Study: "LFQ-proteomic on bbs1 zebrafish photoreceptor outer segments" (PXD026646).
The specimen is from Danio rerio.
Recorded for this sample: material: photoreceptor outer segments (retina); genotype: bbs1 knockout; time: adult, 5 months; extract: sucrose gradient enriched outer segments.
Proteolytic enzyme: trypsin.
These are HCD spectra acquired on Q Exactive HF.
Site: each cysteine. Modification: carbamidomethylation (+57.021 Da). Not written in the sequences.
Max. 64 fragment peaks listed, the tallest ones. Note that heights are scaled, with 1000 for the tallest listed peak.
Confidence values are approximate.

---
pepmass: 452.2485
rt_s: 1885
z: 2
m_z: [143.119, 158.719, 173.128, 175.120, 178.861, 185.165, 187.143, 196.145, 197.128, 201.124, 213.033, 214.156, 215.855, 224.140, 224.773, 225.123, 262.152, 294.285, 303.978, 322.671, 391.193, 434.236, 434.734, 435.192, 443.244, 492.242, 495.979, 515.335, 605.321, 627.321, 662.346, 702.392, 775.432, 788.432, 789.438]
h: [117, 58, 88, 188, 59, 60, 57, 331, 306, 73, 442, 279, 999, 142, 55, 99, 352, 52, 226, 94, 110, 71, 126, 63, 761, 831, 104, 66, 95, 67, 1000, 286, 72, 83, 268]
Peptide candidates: {"QLGLTESR": "99%"}
Formula: C37H66N12O14
Matched intensity: 50%
Annotation: y1 at 175.120 | a2 at 214.156 | b2-H2O at 224.140 | b2-NH3 at 225.123 | y2 at 262.152 | y6-H2O^2+ at 322.671 | y3 at 391.193 | prec-H2O^2+ at 443.244 | y4 at 492.242 | y5 at 605.321 | y6 at 662.346 | y7 at 775.432